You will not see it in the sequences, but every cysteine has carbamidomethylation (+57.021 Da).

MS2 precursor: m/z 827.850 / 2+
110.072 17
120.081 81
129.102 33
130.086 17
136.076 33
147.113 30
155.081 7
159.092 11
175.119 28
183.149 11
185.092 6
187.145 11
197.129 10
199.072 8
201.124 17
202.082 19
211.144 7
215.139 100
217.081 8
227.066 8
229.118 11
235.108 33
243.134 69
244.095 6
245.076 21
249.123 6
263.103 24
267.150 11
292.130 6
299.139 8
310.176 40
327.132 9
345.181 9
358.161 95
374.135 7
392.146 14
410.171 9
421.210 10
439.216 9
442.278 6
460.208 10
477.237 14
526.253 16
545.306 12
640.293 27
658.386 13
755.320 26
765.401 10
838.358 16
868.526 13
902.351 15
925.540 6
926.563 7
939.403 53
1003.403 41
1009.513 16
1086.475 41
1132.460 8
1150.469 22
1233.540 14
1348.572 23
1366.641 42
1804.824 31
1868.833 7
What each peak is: 147.113 [y_1] | 310.176 [y_2] | 439.216 [y_3] | 526.253 [y_4] | 640.293 [y_5] | 755.320 [y_6] | 902.351 [y_7] | 1003.403 [y_8] | 1150.469 [y_9] | 243.134 [b_2] | 358.161 [b_3] | 129.102 [y_1-H2O] | 130.086 [y_1-NH3] | 421.210 [y_3-H2O] | 838.358 [y_7-CH4SO] | 939.403 [y_8-CH4SO] | 1086.475 [y_9-CH4SO] | 1132.460 [y_9-H2O] | 1233.540 [y_10-CH4SO] | 1348.572 [y_11-CH4SO] | 215.139 [a_2] | 199.072 [SE-H2O internal] | 202.082 [NS internal] | 217.081 [SE internal] | 227.066 [ED-H2O internal] | 235.108 [DF-CO internal] | 245.076 [ED internal] | 249.123 [FT internal] | 263.103 [DF internal] | 374.135 [EDF-H2O internal] | 392.146 [EDF internal] | 410.171 [DFF internal] | 120.081 [immonium F] | 136.076 [immonium Y]
Candidate peptides:
1) LEDFFTM[+15.9949]DNSEYK (99%)
PTMs: oxidation on M7
Formula: C73H103N15O27S
Calculated monoisotopic mass: 1653.6869 Da
Matched intensity: 72%
Backbone bonds with an ion: 11 of 12
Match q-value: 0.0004
Neutral mass: 1653.685 Da

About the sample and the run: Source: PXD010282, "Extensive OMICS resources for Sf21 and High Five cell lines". The study covers Spodoptera frugiperda and Trichoplusia ni. Sample conditions: strain: Sf21; material: cells; extract: tryptic peptides, high pH reversed-phase prefractionated; method: MaxQuant Andromeda peak list, HCD FTMS. enzyme=trypsin. Fragment peaks have been charge-reduced to 1+ wherever their charge could be determined.